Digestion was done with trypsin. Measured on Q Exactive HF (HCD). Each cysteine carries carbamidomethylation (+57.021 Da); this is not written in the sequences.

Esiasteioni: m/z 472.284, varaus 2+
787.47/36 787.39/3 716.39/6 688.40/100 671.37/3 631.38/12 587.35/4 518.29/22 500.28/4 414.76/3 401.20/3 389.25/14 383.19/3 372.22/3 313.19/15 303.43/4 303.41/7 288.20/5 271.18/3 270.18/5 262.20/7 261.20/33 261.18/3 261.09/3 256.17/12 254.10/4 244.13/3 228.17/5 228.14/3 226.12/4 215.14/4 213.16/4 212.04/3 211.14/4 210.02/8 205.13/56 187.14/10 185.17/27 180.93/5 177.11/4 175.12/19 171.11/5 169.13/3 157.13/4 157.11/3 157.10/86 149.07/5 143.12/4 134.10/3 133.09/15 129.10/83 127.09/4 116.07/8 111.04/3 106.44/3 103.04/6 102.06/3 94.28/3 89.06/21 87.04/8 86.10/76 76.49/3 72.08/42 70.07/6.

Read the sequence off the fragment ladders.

Precursor m/z 472.284, charge 2+, neutral mass 942.553 Da.

y series, read from the C-terminus, beginning at water plus a proton (19.018):
y1 175.12: +156.10 = R
y2 288.20: +113.08 = L/I
y3 389.25: +101.05 = T
y4 518.29: +129.04 = E
y5 631.38: +113.09 = L/I
y6 688.40: +57.02 = G
y7 787.47: +99.07 = V
From the last y ion to the whole peptide (MH+): 156.09 = maybe R, or G + V; order not shown

b-ion ladder, read starting at the N-terminus, from a single proton (1.007):
b ion 157.10: +156.09 = maybe R, or G + V; order not shown
b ion 256.17: +99.07 = V
b ion 313.19: +57.02 = G

So far the sequence reads {156.09}VGLETLR, with masses in place of the unread parts. I and L are not distinguished.

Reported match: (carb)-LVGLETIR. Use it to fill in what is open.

(carb)-L accounts for the 156.09 gap (calc. 156.090).
Peptide mass: 942.550 Da (calculated).

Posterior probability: 0.90
Peak assignments:
| m/z | ion |
|---|---|
| 688.40 | y6 |
| 157.10 | b1 |
| 129.10 | a1 |
| 86.10 | imm(L/I) |
| 72.08 | imm(V) |
| 787.47 | y7 |
| 518.29 | y4 |
| 175.12 | y1 |
| 313.19 | b3 |
| 389.25 | y3 |
| 631.38 | y5 |
| 256.17 | b2 |
| 187.14 | int. TI-CO |
| 228.17 | a2 |
| 288.20 | y2 |
| 270.18 | int. VGL |
| 171.11 | int. GL |
| 500.28 | y4-H2O |
| 143.12 | int. GL-CO |
| 215.14 | int. TI |
| 671.37 | y6-NH3 |
| 372.22 | y3-NH3 |
| 157.11 | y1-H2O |
| 271.18 | y2-NH3 |
| 401.20 | int. GLET |
| 102.06 | imm(E) |